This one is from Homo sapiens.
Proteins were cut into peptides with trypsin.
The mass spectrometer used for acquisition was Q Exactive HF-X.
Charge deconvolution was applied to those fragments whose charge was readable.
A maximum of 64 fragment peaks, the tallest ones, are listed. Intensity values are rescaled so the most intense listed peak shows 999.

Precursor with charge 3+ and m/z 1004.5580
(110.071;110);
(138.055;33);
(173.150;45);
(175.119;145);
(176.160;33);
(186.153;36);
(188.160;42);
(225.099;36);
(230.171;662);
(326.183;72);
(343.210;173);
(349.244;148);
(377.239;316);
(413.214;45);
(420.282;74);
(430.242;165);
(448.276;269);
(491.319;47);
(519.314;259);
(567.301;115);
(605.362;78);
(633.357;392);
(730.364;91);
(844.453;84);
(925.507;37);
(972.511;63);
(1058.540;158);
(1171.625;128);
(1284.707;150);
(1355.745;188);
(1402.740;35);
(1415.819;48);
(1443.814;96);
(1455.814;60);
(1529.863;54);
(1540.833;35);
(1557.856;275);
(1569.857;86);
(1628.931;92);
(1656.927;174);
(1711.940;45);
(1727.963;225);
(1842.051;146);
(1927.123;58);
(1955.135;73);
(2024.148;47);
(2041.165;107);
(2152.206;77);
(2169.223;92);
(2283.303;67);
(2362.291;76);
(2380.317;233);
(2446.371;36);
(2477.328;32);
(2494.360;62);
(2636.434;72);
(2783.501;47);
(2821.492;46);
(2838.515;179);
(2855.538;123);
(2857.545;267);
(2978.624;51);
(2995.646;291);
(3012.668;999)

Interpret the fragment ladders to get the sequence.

The precursor ion at m/z 1004.5580 carries charge 3+, so its neutral mass is 3010.652 Da.

y ions, from the C-terminus, starting at water plus a proton (19.018):
y1 175.119: +156.101 = R
y3 343.210: +168.091 = tentatively A + P, order unknown
y4 430.242: +87.032 = S
y5 567.301: +137.059 = H
y6 730.364: +163.063 = Y
y? 1058.540: +328.176 = residues left unassigned
y? 1171.625: +113.085 = L/I
y? 1284.707: +113.082 = L/I
y? 1355.745: +71.038 = A
MH+ - last y ion: 1655.91 = residues left unassigned

From the N-terminus, the b series, with one proton (1.007) as its origin:
b1 377.239: +376.232 = F with the terminal +229.16
b2 448.276: +71.037 = A
b3 519.314: +71.038 = A
b4 633.357: +114.043 = N
b6 844.453: +211.096 = tentatively N + P, order unknown
b7 972.511: +128.058 = Q
b9 1443.814: +471.303 = tentatively K(+229.16) + N, order unknown
b10 1557.856: +114.042 = N
b11 1656.927: +99.071 = V
b12 1727.963: +71.036 = A
b? 2041.165: +313.202 = residues left unassigned
b? 2169.223: +128.058 = Q

b 2041.165 plus y 1058.540 differs from the neutral mass plus two protons by 87.04 = S
b 2169.223 plus y 730.364 differs from the neutral mass plus two protons by 113.08 = L/I

Putting the steps together: [TMT6plex]-FAAN<211.096>Q<471.303>NVALLSQLYHS<168.091>R. This is not a full sequence. Read L as L or I.

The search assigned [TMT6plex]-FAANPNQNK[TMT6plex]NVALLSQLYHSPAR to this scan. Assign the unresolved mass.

Gap 211.096 -> PN (211.096)
Gap 471.303 -> NK[TMT6plex] (471.301)
Gap 168.091 -> PA (168.090)
Total: 3010.651 Da calculated, 3010.652 Da from the precursor.

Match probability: 0.99
Assignments:
m/z 175.119: y1 +R
m/z 343.210: y3 +PA
m/z 430.242: y4 +S
m/z 567.301: y5 +H
m/z 730.364: y6 +Y
m/z 1058.540: y9 +SQL
m/z 1171.625: y10 +L
m/z 1284.707: y11 +L
m/z 1355.745: y12 +A
m/z 377.239: b1 +[TMT6plex]-F
m/z 448.276: b2 +A
m/z 519.314: b3 +A
m/z 633.357: b4 +N
m/z 844.453: b6 +PN
m/z 972.511: b7 +Q
m/z 1443.814: b9 +NK[TMT6plex]
m/z 1557.856: b10 +N
m/z 1656.927: b11 +V
m/z 1727.963: b12 +A
m/z 2041.165: b15 +LLS
m/z 2169.223: b16 +Q
m/z 326.183: y3-NH3
m/z 413.214: y4-NH3
m/z 2362.291: y19-NH3
m/z 1540.833: b10-NH3
m/z 2024.148: b15-NH3
m/z 2152.206: b16-NH3
m/z 349.244: a1
m/z 420.282: a2
m/z 491.319: a3
m/z 605.362: a4
m/z 1415.819: a9
m/z 1529.863: a10
m/z 1628.931: a11
m/z 225.099: internal HS
m/z 925.507: internal PNQNK[TMT6plex]N
m/z 110.071: H immonium
m/z 230.171: tag ion